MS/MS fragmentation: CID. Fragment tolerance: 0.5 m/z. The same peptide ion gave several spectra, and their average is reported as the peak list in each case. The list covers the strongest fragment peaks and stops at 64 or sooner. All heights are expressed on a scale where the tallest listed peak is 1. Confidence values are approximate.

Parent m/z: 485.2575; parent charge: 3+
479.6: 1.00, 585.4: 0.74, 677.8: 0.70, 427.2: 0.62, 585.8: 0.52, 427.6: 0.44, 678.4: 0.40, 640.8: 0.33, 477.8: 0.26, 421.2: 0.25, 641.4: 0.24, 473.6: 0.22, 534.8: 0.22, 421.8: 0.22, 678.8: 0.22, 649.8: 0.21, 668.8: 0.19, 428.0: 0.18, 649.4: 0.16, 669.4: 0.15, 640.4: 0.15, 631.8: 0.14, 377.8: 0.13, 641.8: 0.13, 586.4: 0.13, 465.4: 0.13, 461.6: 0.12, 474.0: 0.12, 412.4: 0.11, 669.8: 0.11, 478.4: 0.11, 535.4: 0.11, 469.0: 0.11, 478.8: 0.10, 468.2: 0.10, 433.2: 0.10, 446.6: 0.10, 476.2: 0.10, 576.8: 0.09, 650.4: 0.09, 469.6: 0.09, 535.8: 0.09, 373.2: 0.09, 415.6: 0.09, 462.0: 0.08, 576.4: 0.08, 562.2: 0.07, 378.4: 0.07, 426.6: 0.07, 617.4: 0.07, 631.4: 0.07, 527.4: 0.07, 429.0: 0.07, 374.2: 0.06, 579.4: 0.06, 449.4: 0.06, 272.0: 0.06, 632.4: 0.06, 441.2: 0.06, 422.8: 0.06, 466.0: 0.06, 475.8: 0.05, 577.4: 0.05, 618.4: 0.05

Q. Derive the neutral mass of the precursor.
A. 1452.751 Da, from (m/z − 1.00728) × 3.

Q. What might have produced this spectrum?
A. VGQTNISHMLTPR (very strong, 99%)

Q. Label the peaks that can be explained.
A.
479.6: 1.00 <precursor-H2O+++>, 585.4: 0.74 <y10++>, 677.8: 0.70 <y12++>, 427.2: 0.62 <none>, 585.8: 0.52 <none>, 427.6: 0.44 <none>, 678.4: 0.40 <none>, 640.8: 0.33 <b12++>, 477.8: 0.26 <y8++>, 421.2: 0.25 <y7++>, 641.4: 0.24 <none>, 473.6: 0.22 <none>, 534.8: 0.22 <y9++>, 421.8: 0.22 <none>, 678.8: 0.22 <none>, 649.8: 0.21 <none>, 668.8: 0.19 <none>, 428.0: 0.18 <none>, 649.4: 0.16 <y11++>, 669.4: 0.15 <none>, 640.4: 0.15 <none>, 631.8: 0.14 <none>, 377.8: 0.13 <y6++>, 641.8: 0.13 <none>, 586.4: 0.13 <none>, 465.4: 0.13 <none>, 461.6: 0.12 <none>, 474.0: 0.12 <none>, 412.4: 0.11 <none>, 669.8: 0.11 <none>, 478.4: 0.11 <none>, 535.4: 0.11 <none>, 469.0: 0.11 <none>, 478.8: 0.10 <none>, 468.2: 0.10 <none>, 433.2: 0.10 <none>, 446.6: 0.10 <none>, 476.2: 0.10 <none>, 576.8: 0.09 <none>, 650.4: 0.09 <none>, 469.6: 0.09 <none>, 535.8: 0.09 <none>, 373.2: 0.09 <y3>, 415.6: 0.09 <none>, 462.0: 0.08 <none>, 576.4: 0.08 <none>, 562.2: 0.07 <none>, 378.4: 0.07 <none>, 426.6: 0.07 <none>, 617.4: 0.07 <y5>, 631.4: 0.07 <none>, 527.4: 0.07 <none>, 429.0: 0.07 <none>, 374.2: 0.06 <none>, 579.4: 0.06 <none>, 449.4: 0.06 <none>, 272.0: 0.06 <none>, 632.4: 0.06 <none>, 441.2: 0.06 <none>, 422.8: 0.06 <none>, 466.0: 0.06 <none>, 475.8: 0.05 <none>, 577.4: 0.05 <none>, 618.4: 0.05 <none>

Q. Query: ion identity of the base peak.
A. m/z 479.6 is assigned as precursor-H2O+++, that is, the whole peptide after loss of water.

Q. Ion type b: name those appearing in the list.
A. b12.

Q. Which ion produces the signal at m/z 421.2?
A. The m/z 421.2 peak is y7++, meaning the last 7 residues (SHMLTPR), charge 2+.

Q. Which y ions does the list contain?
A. y3, y5, y6, y7, y8, y9, y10, y11 and y12.